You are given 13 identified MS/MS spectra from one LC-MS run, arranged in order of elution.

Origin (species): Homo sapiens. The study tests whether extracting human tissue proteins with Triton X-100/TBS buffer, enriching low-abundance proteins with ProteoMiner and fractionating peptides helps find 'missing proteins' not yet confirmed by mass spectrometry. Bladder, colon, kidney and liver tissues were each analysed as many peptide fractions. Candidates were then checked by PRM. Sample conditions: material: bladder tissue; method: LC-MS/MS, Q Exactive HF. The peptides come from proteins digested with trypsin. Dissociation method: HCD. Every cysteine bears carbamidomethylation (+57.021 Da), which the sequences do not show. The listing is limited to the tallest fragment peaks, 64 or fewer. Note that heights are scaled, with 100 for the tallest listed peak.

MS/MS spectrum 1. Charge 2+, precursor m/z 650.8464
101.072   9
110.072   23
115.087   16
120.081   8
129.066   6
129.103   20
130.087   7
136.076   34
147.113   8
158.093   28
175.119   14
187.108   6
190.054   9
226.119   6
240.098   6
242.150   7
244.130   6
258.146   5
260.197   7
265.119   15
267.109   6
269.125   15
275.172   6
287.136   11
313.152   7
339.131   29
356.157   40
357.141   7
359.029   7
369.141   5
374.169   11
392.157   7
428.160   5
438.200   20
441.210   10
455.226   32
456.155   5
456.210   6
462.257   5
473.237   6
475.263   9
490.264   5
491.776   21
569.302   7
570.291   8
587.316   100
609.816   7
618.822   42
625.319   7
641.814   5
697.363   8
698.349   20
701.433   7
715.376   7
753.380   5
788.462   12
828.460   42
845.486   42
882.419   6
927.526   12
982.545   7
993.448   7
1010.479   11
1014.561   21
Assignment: (carb)-SRSVLQPSQQK
Estimated probability: 0.90
Next best: none
Modifications: carbamylation on the N-terminus
Elemental formula: C53H93N19O19
Mass error: -8.7 ppm
Intensity explained: 34%
Interpreted peaks: 101.072 is Q immonium; 129.103 is y1-H2O; 130.087 is y1-NH3; 147.113 is y1; 258.146 is y2-NH3; 275.172 is y2; 313.152 is int(QPS); 441.210 is int(QPSQ); 490.264 is y4; 569.302 is b5-NH3; 570.291 is y5-NH3; 587.316 is y5; 697.363 is b6-NH3; 698.349 is y6-NH3; 715.376 is y6; 828.460 is y7; 927.526 is y8; 1014.561 is y9
Another precursor seems to contribute: YEQEQYSDLK, charge 2, m/z 651.80; its peaks: 260.197 is y2; 462.257 is y4; 625.319 is y5; 753.380 is y6; 882.419 is y7; 1010.479 is y8

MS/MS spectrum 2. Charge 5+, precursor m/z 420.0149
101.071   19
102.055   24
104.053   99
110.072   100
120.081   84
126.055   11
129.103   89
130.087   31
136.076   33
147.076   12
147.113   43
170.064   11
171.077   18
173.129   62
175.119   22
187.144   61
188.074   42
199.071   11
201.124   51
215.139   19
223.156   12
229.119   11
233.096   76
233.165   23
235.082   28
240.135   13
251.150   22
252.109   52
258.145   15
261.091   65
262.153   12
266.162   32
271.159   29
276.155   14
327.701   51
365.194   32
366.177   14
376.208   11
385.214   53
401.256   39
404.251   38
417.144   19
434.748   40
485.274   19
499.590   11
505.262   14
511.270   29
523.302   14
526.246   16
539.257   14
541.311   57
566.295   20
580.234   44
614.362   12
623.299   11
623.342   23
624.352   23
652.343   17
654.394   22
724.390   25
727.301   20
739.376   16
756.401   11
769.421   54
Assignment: MESSINHISQTVDIHKEK
Estimated probability: 0.99
Next best: none
Modifications: none
Elemental formula: C88H146N26O31S
Mass error: +0.6 ppm
Intensity explained: 64%
Interpreted peaks: 101.071 is Q immonium; 102.055 is E immonium; 104.053 is M immonium; 110.072 is H immonium; 129.103 is y1-H2O; 130.087 is y1-NH3; 147.113 is y1; 173.129 is int(SI-CO); 201.124 is int(SI); 223.156 is int(HI-CO); 229.119 is int(DI); 233.096 is a2; 251.150 is int(HI); 252.109 is int(NH); 258.145 is y2-H2O; 261.091 is b2; 262.153 is y4-H2O(2+); 266.162 is int(HK); 271.159 is y4(2+); 276.155 is y2; 327.701 is y5(2+); 365.194 is int(INH); 366.177 is int(DIH); 376.208 is y6-H2O(2+); 385.214 is y6(2+); 404.251 is y3; 417.144 is b4-H2O; 434.748 is y7(2+); 485.274 is y8(2+); 523.302 is y4-H2O; 541.311 is y4; 654.394 is y5; 769.421 is y6

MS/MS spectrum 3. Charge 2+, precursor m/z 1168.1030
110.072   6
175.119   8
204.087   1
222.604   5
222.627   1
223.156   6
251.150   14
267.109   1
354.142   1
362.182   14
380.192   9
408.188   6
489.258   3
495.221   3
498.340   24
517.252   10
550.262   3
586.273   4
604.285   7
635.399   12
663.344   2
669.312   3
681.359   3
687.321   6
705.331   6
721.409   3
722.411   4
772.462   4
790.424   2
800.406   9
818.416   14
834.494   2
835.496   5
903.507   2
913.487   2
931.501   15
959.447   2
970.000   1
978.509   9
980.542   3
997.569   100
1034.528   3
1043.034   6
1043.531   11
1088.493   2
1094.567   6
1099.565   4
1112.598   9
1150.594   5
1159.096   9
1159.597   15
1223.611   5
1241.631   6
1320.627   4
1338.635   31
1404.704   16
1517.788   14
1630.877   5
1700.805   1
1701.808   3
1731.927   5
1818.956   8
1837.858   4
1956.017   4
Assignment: HLEHSTIIYEDPQHHPLLR
Estimated probability: 0.99
Next best: none
Modifications: none
Elemental formula: C105H159N31O30
Mass error: +1.9 ppm
Intensity explained: 89%
Interpreted peaks: 110.072 is H immonium; 175.119 is y1; 223.156 is a2; 251.150 is b2; 267.109 is int(EH); 354.142 is int(EHS); 362.182 is b3-H2O; 380.192 is b3; 489.258 is a4; 498.340 is y4; 517.252 is b4; 586.273 is b5-H2O; 604.285 is b5; 635.399 is y5; 687.321 is b6-H2O; 705.331 is b6; 772.462 is y6; 790.424 is a7; 800.406 is b7-H2O; 818.416 is b7; 903.507 is a8; 913.487 is b8-H2O; 931.501 is b8; 959.447 is b16-NH3(2+); 970.000 is y16-NH3(2+); 978.509 is y16(2+); 980.542 is y8-NH3; 997.569 is y8; 1043.034 is y17(2+); 1043.531 is y17(2+)+i; 1094.567 is b9; 1099.565 is y18(2+); 1112.598 is y9; 1159.096 is prec-H2O(2+); 1159.597 is prec-NH3(2+); 1223.611 is b10; 1241.631 is y10; 1320.627 is b11-H2O; 1338.635 is b11; 1404.704 is y11; 1517.788 is y12; 1630.877 is y13; 1700.805 is b14; 1731.927 is y14; 1818.956 is y15; 1837.858 is b15; 1956.017 is y16

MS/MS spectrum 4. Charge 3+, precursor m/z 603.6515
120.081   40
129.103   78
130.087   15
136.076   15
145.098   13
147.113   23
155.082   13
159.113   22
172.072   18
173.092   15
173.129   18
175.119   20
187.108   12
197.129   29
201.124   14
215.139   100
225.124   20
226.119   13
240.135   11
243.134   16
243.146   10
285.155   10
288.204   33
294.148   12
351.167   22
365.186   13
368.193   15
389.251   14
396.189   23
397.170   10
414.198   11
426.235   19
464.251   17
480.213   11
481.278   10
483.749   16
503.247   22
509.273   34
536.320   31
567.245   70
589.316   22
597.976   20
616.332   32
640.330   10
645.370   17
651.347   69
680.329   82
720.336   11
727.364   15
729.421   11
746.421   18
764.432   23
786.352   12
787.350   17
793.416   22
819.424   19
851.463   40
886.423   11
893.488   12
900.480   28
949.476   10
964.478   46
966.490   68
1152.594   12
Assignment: (carb)-KKDEISVDSLDFNKK
Estimated probability: 0.99
Next best: none
Modifications: carbamylation on the N-terminus
Elemental formula: C78H129N21O28
Mass error: +0.6 ppm
Intensity explained: 35%
Interpreted peaks: 120.081 is F immonium; 129.103 is y1-H2O; 130.087 is y1-NH3; 147.113 is y1; 389.251 is y3; 426.235 is y7(2+); 483.749 is y8(2+); 536.320 is y4; 597.976 is prec-NH3(3+); 640.330 is b5-NH3; 651.347 is y5; 727.364 is b6-NH3; 746.421 is y6-H2O; 764.432 is y6; 819.424 is y14(2+); 851.463 is y7; 966.490 is y8; 1152.594 is y10

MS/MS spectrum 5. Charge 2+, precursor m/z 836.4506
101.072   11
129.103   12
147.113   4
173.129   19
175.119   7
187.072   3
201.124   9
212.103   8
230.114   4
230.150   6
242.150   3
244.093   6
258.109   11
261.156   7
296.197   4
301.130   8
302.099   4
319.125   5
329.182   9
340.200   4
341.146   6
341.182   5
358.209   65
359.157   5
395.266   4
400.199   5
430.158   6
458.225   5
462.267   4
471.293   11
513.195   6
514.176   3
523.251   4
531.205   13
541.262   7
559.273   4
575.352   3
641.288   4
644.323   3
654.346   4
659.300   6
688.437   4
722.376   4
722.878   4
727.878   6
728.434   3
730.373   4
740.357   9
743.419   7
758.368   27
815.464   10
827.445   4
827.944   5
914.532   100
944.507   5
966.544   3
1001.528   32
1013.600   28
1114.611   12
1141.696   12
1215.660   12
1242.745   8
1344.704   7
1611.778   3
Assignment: ADDQTKVPEIISSIR
Estimated probability: 0.99
Next best: none
Modifications: none
Elemental formula: C71H122N20O26
Mass error: +1.6 ppm
Intensity explained: 59%
Interpreted peaks: 101.072 is Q immonium; 175.119 is y1; 187.072 is b2; 212.103 is int(QT-H2O); 230.114 is int(QT); 230.150 is int(TK); 244.093 is int(DQ); 302.099 is b3; 358.209 is y3-NH3; 430.158 is b4; 462.267 is y4; 513.195 is b5-H2O; 514.176 is b5-NH3; 531.205 is b5; 575.352 is y5; 641.288 is b6-H2O; 659.300 is b6; 688.437 is y6; 730.373 is a7; 740.357 is b7-H2O; 743.419 is y13(2+); 758.368 is b7; 827.445 is prec-H2O(2+); 827.944 is prec-NH3(2+); 914.532 is y8; 1013.600 is y9; 1141.696 is y10; 1242.745 is y11
Another precursor seems to contribute: SIQETLGESGSLLPNK, charge 2, m/z 836.94; its peaks: 147.113 is y1; 201.124 is b2; 261.156 is y2; 329.182 is b3; 458.225 is b4; 471.293 is y4; 559.273 is b5; 728.434 is y7; 815.464 is y8; 944.507 is y9; 1001.528 is y10; 1114.611 is y11; 1215.660 is y12; 1344.704 is y13

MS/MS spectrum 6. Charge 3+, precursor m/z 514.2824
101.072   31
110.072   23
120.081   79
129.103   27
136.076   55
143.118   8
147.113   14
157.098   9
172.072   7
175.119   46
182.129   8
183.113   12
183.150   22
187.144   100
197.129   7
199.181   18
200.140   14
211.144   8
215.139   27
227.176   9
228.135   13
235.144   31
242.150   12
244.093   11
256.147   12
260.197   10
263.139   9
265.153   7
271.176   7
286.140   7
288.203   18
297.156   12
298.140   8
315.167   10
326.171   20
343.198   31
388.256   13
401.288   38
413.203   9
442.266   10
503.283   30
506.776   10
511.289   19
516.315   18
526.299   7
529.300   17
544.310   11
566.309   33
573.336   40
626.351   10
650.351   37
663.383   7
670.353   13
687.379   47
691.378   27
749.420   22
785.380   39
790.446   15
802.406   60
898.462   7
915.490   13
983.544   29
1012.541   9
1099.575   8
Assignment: TLQVSPLDNGDLIR
Estimated probability: 0.99
Next best: none
Modifications: none
Elemental formula: C66H113N19O23
Mass error: -0.2 ppm
Intensity explained: 59%
Interpreted peaks: 101.072 is Q immonium; 172.072 is int(NG); 175.119 is y1; 183.150 is int(PL-CO); 187.144 is a2; 197.129 is b2-H2O; 199.181 is int(LI-CO); 200.140 is int(QV-CO); 211.144 is int(PL); 215.139 is b2; 227.176 is int(LI); 228.135 is int(QV); 242.150 is int(LQ); 271.176 is y2-NH3; 286.140 is int(GDL); 288.203 is y2; 297.156 is int(QVS-H2O); 315.167 is int(QVS); 326.171 is b3-NH3; 343.198 is b3; 401.288 is y3; 413.203 is int(SPLD); 442.266 is b4; 506.776 is y9(2+); 511.289 is b5-H2O; 516.315 is y4; 529.300 is b5; 573.336 is y5; 626.351 is b6; 670.353 is y6-NH3; 687.379 is y6; 785.380 is y7-NH3; 802.406 is y7; 898.462 is y8-NH3; 915.490 is y8; 1012.541 is y9; 1099.575 is y10

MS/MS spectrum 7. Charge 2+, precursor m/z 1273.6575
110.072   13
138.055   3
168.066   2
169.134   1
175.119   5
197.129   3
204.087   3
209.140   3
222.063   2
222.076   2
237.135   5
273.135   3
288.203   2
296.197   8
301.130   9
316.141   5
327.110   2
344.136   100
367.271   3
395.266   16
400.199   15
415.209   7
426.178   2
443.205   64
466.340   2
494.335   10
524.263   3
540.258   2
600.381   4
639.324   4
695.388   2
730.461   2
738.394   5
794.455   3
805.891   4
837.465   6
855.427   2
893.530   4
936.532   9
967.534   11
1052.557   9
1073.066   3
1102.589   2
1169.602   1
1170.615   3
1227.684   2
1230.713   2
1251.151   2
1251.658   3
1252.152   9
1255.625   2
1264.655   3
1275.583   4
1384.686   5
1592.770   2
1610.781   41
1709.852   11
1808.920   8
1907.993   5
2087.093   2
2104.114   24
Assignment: (carb)-YHVPVVVVPEGSASDTHEQAILR
Estimated probability: 0.99
Next best: none
Modifications: carbamylation on the N-terminus
Elemental formula: C112H176N32O36
Mass error: +3.1 ppm
Intensity explained: 82%
Interpreted peaks: 110.072 is H immonium; 169.134 is int(VP-CO); 175.119 is y1; 197.129 is int(VP); 209.140 is int(HV-CO); 237.135 is int(HV); 288.203 is y2; 296.197 is int(VPV); 316.141 is a2; 344.136 is b2; 395.266 is int(VPVV); 415.209 is a3; 443.205 is b3; 494.335 is int(PVVVV); 540.258 is b4; 600.381 is y5; 639.324 is b5; 738.394 is b6; 805.891 is y15(2+); 837.465 is b7; 855.427 is y16(2+); 936.532 is b8; 967.534 is y8; 1052.557 is y20(2+); 1169.602 is y10; 1170.615 is y22(2+); 1264.655 is prec-H2O(2+); 1384.686 is y13; 1592.770 is y15-H2O; 1610.781 is y15; 1709.852 is y16; 1808.920 is y17; 1907.993 is y18; 2087.093 is y20-NH3; 2104.114 is y20

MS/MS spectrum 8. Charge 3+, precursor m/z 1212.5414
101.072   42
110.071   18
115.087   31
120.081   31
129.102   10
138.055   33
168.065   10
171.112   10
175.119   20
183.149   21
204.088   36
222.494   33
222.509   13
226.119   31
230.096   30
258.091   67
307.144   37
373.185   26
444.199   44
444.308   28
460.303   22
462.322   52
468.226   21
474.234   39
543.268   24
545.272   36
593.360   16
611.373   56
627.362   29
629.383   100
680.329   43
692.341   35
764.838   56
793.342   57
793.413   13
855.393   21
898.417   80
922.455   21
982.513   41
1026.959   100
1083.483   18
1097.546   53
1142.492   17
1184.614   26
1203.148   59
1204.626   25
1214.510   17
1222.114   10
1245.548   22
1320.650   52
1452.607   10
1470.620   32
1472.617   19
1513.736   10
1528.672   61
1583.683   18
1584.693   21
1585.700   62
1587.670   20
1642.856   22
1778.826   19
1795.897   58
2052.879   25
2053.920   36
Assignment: TPQFAFYNEDQELPCPLGPGECYELHVHCK
Estimated probability: 0.99
Next best: none
Modifications: only the fixed ones
Elemental formula: C161H231N41O50S3
Mass error: +1.9 ppm
Intensity explained: 56%
Interpreted peaks: 101.072 is Q immonium; 110.071 is H immonium; 120.081 is F immonium; 129.102 is y1-H2O; 171.112 is a2; 226.119 is int(PQ); 230.096 is int(PC-CO); 258.091 is int(PC); 307.144 is y2; 373.185 is int(PQF); 444.199 is y3; 468.226 is int(LPCP); 474.234 is b4; 543.268 is y4; 545.272 is b5; 680.329 is y5; 692.341 is b6; 764.838 is y12(2+); 793.342 is y13(2+); 793.413 is y6; 855.393 is b7; 898.417 is y15(2+); 922.455 is y7; 1026.959 is y17(2+); 1083.483 is y18(2+); 1245.548 is y9; 1452.607 is b12-H2O; 1470.620 is b12; 1472.617 is y24(2+); 1528.672 is y12; 1583.683 is b13; 1584.693 is b13+i; 1585.700 is y13; 1778.826 is y15-NH3; 2052.879 is y17

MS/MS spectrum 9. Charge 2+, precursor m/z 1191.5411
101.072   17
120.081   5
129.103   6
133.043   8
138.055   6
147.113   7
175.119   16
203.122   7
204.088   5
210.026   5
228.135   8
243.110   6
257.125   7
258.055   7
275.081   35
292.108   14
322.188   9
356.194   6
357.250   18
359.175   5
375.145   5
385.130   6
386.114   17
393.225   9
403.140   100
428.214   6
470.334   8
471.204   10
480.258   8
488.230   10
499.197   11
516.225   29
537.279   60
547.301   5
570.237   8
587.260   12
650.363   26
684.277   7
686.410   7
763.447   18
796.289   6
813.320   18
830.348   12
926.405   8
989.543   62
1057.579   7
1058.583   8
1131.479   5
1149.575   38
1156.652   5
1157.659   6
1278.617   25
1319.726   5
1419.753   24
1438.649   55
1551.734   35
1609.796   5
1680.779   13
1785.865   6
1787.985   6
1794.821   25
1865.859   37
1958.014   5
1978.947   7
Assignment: CNQIANELCECPELLGSAFR at M+1
Estimated probability: 0.90
Next best: none
Modifications: only the fixed ones
Elemental formula: C98H157N29O34S3
Intensity explained: 79%
Interpreted peaks: 101.072 is Q immonium; 120.081 is F immonium; 133.043 is a1; 175.119 is y1; 243.110 is int(NQ); 258.055 is b2-NH3; 275.081 is b2; 322.188 is y2; 356.194 is int(NQI); 375.145 is a3; 385.130 is b3-H2O; 386.114 is b3-NH3; 393.225 is y3; 403.140 is b3; 428.214 is int(IANE); 480.258 is y4; 488.230 is a4; 499.197 is b4-NH3; 516.225 is b4; 537.279 is y5; 570.237 is b5-NH3; 587.260 is b5; 650.363 is y6; 684.277 is b6-NH3; 763.447 is y7; 813.320 is b7-NH3; 830.348 is b7; 926.405 is b8-NH3; 989.543 is y9; 1149.575 is y10; 1278.617 is y11; 1438.649 is y12; 1551.734 is y13; 1680.779 is y14; 1794.821 is y15; 1865.859 is y16; 1978.947 is y17

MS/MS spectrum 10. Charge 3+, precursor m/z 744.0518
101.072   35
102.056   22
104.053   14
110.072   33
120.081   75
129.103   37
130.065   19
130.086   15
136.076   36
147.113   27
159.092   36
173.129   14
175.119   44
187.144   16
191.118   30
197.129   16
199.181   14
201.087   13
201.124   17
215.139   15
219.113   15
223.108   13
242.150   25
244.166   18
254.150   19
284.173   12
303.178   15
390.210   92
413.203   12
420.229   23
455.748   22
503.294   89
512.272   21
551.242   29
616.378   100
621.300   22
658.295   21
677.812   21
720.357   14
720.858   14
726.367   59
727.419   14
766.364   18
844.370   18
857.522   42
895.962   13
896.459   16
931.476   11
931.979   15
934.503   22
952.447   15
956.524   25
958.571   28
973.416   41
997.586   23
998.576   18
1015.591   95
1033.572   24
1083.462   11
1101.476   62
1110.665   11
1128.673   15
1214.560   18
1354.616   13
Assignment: AFNSHTWEQLGTLQLLSQR at M+1
Estimated probability: 0.90
Next best: none
Modifications: none
Elemental formula: C99H153N29O30
Intensity explained: 65%
Interpreted peaks: 101.072 is Q immonium; 102.056 is E immonium; 110.072 is H immonium; 120.081 is F immonium; 159.092 is W immonium; 173.129 is int(LS-CO); 175.119 is y1; 187.144 is int(TL-CO); 191.118 is a2; 197.129 is int(TL-H2O); 201.124 is int(LS); 215.139 is int(TL); 219.113 is b2; 242.150 is int(QL); 303.178 is y2; 390.210 is y3; 503.294 is y4; 551.242 is b9(2+); 616.378 is y5; 658.295 is b6; 677.812 is b12-H2O(2+); 844.370 is b7; 857.522 is y7; 958.571 is y8; 973.416 is b8; 997.586 is y9-H2O; 1015.591 is y9; 1083.462 is b9-H2O; 1101.476 is b9; 1110.665 is y10-H2O; 1128.673 is y10; 1214.560 is b10; 1354.616 is b12-H2O

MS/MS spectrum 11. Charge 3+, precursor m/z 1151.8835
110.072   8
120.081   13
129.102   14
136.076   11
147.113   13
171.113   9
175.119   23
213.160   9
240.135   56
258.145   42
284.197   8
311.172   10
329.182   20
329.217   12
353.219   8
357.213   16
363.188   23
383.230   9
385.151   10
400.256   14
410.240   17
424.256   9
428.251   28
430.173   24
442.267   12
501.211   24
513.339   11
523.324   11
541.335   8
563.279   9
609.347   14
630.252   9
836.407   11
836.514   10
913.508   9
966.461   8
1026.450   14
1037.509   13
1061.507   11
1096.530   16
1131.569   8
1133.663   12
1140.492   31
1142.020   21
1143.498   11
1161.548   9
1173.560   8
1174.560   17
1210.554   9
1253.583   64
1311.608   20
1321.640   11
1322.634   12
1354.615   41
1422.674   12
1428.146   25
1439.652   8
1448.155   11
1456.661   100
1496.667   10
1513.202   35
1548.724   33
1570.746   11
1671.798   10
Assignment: GSLVALGFSDGQEARPEEIGWLNGYNETTGER at M+1
Estimated probability: 0.90
Next best: none
Modifications: none
Elemental formula: C149H226N42O53
Intensity explained: 61%
Interpreted peaks: 120.081 is F immonium; 136.076 is Y immonium; 171.113 is int(VA); 175.119 is y1; 213.160 is int(LV); 240.135 is b3-H2O; 258.145 is b3; 284.197 is int(LVA); 329.217 is a4; 357.213 is b4; 400.256 is a5; 410.240 is b5-H2O; 428.251 is b5; 513.339 is a6; 523.324 is b6-H2O; 541.335 is b6; 563.279 is y5; 1026.450 is y9; 1096.530 is y19(2+); 1140.492 is y10; 1253.583 is y11; 1354.615 is y24(2+); 1428.146 is y25(2+); 1439.652 is y12; 1448.155 is y26-NH3(2+); 1456.661 is y26(2+); 1496.667 is y13; 1513.202 is y27(2+); 1548.724 is y28(2+)

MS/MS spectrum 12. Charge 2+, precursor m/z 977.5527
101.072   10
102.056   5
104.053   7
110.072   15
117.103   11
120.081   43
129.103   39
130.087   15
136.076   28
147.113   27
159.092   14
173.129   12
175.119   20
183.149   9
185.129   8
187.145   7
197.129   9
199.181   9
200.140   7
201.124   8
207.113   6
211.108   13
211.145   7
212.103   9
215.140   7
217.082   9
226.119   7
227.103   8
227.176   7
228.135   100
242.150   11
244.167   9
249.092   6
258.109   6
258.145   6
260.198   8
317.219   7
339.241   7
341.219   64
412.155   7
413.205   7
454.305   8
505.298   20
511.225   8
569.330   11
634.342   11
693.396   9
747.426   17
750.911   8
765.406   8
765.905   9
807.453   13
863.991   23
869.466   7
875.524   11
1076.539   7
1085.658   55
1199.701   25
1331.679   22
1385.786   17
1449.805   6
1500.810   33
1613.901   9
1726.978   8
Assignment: VQLIDWNPLKLESTGLK
Estimated probability: 0.99
Next best: none
Modifications: none
Elemental formula: C90H148N22O26
Mass error: -1.4 ppm
Intensity explained: 69%
Interpreted peaks: 101.072 is Q immonium; 102.056 is E immonium; 129.103 is y1-H2O; 130.087 is y1-NH3; 147.113 is y1; 159.092 is W immonium; 183.149 is int(PL-CO); 199.181 is int(LI-CO); 200.140 is a2; 211.108 is b2-NH3; 211.145 is int(PL); 212.103 is int(NP); 217.082 is int(ES); 227.176 is int(LI); 228.135 is b2; 242.150 is int(QL); 260.198 is y2; 317.219 is y3; 339.241 is int(PLK); 341.219 is b3; 454.305 is b4; 505.298 is y5; 569.330 is b5; 634.342 is y6; 693.396 is y12(2+); 747.426 is y7; 750.911 is y13(2+); 807.453 is y14(2+); 863.991 is y15(2+); 875.524 is y8; 1085.658 is y10; 1199.701 is y11; 1385.786 is y12; 1449.805 is b12; 1500.810 is y13; 1613.901 is y14; 1726.978 is y15

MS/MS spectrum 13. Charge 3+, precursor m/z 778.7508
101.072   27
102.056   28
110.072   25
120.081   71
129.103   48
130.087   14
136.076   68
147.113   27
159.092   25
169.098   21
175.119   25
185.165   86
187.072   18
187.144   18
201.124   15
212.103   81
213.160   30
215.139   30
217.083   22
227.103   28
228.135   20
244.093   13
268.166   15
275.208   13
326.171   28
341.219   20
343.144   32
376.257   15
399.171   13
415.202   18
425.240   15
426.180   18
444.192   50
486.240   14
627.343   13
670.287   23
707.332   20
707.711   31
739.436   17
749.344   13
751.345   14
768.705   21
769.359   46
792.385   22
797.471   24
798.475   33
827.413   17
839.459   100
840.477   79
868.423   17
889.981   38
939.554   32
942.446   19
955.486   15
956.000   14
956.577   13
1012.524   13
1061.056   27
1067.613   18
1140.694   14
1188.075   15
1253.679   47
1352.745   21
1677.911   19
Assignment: LVPNMTPEVVGEQVTSYLTKK at M+1
Estimated probability: 0.85
Next best: anything else - 0.15
Modifications: none
Elemental formula: C104H173N25O33S
Intensity explained: 52%
Interpreted peaks: 101.072 is Q immonium; 102.056 is E immonium; 129.103 is y1-H2O; 130.087 is y1-NH3; 136.076 is Y immonium; 147.113 is y1; 185.165 is a2; 213.160 is b2; 275.208 is y2; 326.171 is int(PEV); 343.144 is int(PNM); 376.257 is y3; 425.240 is int(PEVV); 444.192 is int(PNMT); 627.343 is y11(2+); 670.287 is int(PNMTPE); 739.436 is y6; 839.459 is y15(2+); 840.477 is y7; 889.981 is y16(2+); 939.554 is y8; 1012.524 is y18(2+); 1061.056 is y19(2+); 1067.613 is y9; 1253.679 is y11; 1352.745 is y12; 1677.911 is y15